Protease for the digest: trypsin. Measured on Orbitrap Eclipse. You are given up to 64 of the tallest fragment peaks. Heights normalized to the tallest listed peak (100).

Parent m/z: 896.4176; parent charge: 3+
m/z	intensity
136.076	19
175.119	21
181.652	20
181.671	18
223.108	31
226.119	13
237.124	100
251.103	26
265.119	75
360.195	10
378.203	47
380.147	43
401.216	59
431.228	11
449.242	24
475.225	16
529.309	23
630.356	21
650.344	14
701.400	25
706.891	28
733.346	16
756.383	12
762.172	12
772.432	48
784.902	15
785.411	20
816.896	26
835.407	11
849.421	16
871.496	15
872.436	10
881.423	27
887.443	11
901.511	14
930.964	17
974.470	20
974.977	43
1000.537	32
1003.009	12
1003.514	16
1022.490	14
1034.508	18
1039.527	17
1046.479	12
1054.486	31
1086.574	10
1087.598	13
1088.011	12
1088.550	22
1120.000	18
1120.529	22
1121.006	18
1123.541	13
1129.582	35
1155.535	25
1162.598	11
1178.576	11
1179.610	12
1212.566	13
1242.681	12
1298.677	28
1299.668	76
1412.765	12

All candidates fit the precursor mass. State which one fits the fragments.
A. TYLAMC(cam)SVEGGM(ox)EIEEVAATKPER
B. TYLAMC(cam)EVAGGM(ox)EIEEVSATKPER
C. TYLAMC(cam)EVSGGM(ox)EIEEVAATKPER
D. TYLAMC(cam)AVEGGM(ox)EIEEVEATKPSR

Answer: A (TYLAMC(cam)SVEGGM(ox)EIEEVAATKPER). Series b and y, matched ions: 20 for A, 12 for B, 18 for C and 8 for D.

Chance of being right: 99%
Ions assigned:
136.076  imm. Y
175.119  y1+
237.124  a2+
265.119  b2+
360.195  b3-H2O+
378.203  b3+
401.216  y3+
431.228  b4-H2O+
449.242  b4+
529.309  y4+
630.356  y5+
701.400  y6+
772.432  y7+
784.902  y15-CH4SO++
785.411  y15-CH4SO++ M+1
816.896  y15++
849.421  y16-CH4SO++
871.496  y8+
881.423  y16++
930.964  y17++
974.470  y18++
974.977  y18++ M+1
1000.537  y9+
1022.490  y19-CH4SO++
1054.486  y19++
1088.011  y20-CH4SO++
1120.000  y20++
1129.582  y10+
1155.535  y21++
1242.681  y11+